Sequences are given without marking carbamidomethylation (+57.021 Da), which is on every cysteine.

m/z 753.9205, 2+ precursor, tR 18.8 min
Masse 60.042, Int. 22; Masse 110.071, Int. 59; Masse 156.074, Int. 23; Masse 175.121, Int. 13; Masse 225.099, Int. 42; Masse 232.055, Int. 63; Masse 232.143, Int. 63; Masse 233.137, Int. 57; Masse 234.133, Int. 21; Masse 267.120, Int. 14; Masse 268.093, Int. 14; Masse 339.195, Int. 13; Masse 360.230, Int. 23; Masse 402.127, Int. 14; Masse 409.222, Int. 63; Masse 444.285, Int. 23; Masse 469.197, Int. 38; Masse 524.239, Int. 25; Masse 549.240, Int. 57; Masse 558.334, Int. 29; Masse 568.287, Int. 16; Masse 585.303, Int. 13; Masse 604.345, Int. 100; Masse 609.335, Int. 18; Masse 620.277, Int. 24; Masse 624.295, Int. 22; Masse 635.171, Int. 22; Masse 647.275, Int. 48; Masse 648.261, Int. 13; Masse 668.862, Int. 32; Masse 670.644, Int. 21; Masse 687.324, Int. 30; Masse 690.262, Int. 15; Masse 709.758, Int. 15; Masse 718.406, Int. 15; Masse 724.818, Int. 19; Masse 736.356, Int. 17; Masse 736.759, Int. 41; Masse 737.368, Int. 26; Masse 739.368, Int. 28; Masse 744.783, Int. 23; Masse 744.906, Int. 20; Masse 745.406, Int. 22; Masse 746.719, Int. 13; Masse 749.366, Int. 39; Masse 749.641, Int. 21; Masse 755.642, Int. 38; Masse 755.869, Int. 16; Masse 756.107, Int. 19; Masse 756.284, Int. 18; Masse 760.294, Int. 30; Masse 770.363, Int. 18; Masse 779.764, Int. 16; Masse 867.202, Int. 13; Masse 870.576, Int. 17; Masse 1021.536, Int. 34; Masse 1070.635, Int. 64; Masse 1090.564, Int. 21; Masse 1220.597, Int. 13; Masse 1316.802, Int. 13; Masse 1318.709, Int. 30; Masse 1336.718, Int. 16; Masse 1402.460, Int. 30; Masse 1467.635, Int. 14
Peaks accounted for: 175.12 y1 +R | 232.14 y2 +G | 444.29 y4 +LV | 558.33 y5 +N | 1070.64 y10 | 604.35 y11^2+ +H | 1336.72 y12 +E | 668.86 y12^2+ | 718.41 y13^2+ +V | 524.24 b5 | 737.37 b7 +NV | 1318.71 y12-H2O | 620.28 b6-H2O | 744.91 prec-H2O^2+ | 745.41 prec-NH3^2+ | 110.07 imm(H)
Candidate sequences:
* AVEHSNVVINLVGR: 0.99
Chemical formula: C65H111N21O20
Calculated monoisotopic mass: 1505.8314 Da
Error: -3.3 ppm
Bonds covered: 10 of 13
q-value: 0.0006
Order not shown by the fragments: N6-V7, V8-I9, L11-V12

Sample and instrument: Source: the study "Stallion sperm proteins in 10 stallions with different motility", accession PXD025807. Source species: Equus caballus. Digest: trypsin. Fragmentation method: CID.